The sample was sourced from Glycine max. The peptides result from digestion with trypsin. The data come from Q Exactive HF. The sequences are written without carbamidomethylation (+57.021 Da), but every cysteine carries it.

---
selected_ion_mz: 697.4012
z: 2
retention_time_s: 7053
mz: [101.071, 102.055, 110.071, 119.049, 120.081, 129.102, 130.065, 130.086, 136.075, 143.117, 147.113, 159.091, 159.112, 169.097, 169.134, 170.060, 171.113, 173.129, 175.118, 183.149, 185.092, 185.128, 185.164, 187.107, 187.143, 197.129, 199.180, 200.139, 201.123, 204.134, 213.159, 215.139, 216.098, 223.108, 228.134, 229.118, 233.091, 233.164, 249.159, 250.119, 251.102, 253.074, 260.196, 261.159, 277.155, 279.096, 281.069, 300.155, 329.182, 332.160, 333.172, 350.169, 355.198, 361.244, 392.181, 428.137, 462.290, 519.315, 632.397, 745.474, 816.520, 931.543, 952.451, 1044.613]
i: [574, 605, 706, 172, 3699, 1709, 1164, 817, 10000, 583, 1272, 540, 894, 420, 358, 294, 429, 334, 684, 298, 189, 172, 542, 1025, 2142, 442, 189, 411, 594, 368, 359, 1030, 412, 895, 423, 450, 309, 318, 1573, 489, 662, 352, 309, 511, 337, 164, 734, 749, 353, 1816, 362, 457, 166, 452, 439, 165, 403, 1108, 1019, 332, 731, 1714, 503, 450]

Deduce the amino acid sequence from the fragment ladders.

In neutral form, the 2+ precursor at m/z 697.4012 has a mass of 1392.788 Da.

y ions in order from the C-terminus, measured from water plus a proton (19.018):
y1 147.113: +128.095 = K
y2 260.196: +113.083 = L/I
y3 361.244: +101.048 = T
y4 462.290: +101.046 = T
y5 519.315: +57.025 = G
y6 632.397: +113.082 = L/I
y7 745.474: +113.077 = L/I
y8 816.520: +71.046 = A
y9 931.543: +115.023 = D
y10 1044.613: +113.070 = L/I
MH+ minus the last y ion: 349.18 = a stretch that the mass alone does not identify

Start at 1.007 (a proton) and follow the b series from the N-terminus:
b2 187.107: +186.100 = a gap that fits S + V (order open)
b3 350.169: +163.062 = Y

What the steps support is <gap 186.100>YLDALLGTTLK; they leave the rest open. Any L could be I.

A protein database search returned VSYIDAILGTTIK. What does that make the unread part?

VS accounts for the 186.100 gap (calc. 186.100).
The whole peptide comes to 1392.786 Da, against 1392.788 measured.

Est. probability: 99%
Ions assigned:
| m/z | ion |
|---|---|
| 129.102 | y1-H2O |
| 130.086 | y1-NH3 |
| 136.075 | imm. Y |
| 143.117 | int LG-CO |
| 147.113 | y1 |
| 159.112 | a2 |
| 169.097 | b2-H2O |
| 171.113 | int LG |
| 185.128 | int AI |
| 187.107 | b2 |
| 187.143 | int TI-CO |
| 197.129 | int TI-H2O |
| 201.123 | int ID-CO |
| 215.139 | int TI |
| 223.108 | int SY-CO |
| 229.118 | int ID |
| 233.091 | int SY-H2O |
| 249.159 | int YI-CO |
| 251.102 | int SY |
| 260.196 | y2 |
| 277.155 | int YI |
| 300.155 | int IDA |
| 332.160 | b3-H2O |
| 350.169 | b3 |
| 361.244 | y3 |
| 392.181 | int YID |
| 462.290 | y4 |
| 519.315 | y5 |
| 632.397 | y6 |
| 745.474 | y7 |
| 816.520 | y8 |
| 931.543 | y9 |
| 1044.613 | y10 |